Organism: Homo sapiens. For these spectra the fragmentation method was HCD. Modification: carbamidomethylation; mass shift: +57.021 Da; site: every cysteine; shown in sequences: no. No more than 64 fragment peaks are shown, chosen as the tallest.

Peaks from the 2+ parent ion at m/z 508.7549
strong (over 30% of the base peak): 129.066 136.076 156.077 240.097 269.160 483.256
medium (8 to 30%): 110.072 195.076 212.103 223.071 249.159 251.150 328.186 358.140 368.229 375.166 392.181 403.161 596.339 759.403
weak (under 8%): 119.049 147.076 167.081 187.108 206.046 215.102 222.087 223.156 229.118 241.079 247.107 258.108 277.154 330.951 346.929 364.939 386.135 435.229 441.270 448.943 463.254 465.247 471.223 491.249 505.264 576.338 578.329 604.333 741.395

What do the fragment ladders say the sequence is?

The precursor sits at m/z 508.7549 with charge 2+, so the neutral mass is 1015.495 Da.

The y ions, taken from the C-terminus, build up from water plus a proton (19.018):
y1 156.077: +137.059 = H
y2 269.160: +113.083 = L/I
y3 368.229: +99.069 = V
y4 483.256: +115.027 = D
y5 596.339: +113.083 = L/I
y6 759.403: +163.064 = Y
Between the last y ion and the whole peptide (MH+): 257.10 = a mass that would fit A + W, or C(+57.02) + P, or E + Q

Together the steps give (257.10 Da)YLDVLH, with each open stretch written as its mass. Any L could be I.

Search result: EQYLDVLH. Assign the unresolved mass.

257.10: EQ, 257.101 by calculation
Total: 1015.497 Da calculated, 1015.495 Da from the precursor.

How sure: 99%
Fragment matches:
y(1): 156.077
y(2): 269.160
y(3): 368.229
y(4): 483.256
y(5): 596.339
y(6): 759.403
b(2): 258.108
y(2)-H2O: 251.150
y(4)-H2O: 465.247
y(5)-H2O: 578.329
y(6)-H2O: 741.395
y(7)-H2O 2+: 435.229
b(2)-H2O: 240.097
b(2)-NH3: 241.079
b(3)-H2O: 403.161
internal DV-CO: 187.108
internal DV: 215.102
internal LD: 229.118
internal YL-CO: 249.159
internal YL: 277.154
internal LDV: 328.186
internal YLD: 392.181
internal LDVL: 441.270
internal YLDV: 491.249
Imm-H: 110.072
Imm-Y: 136.076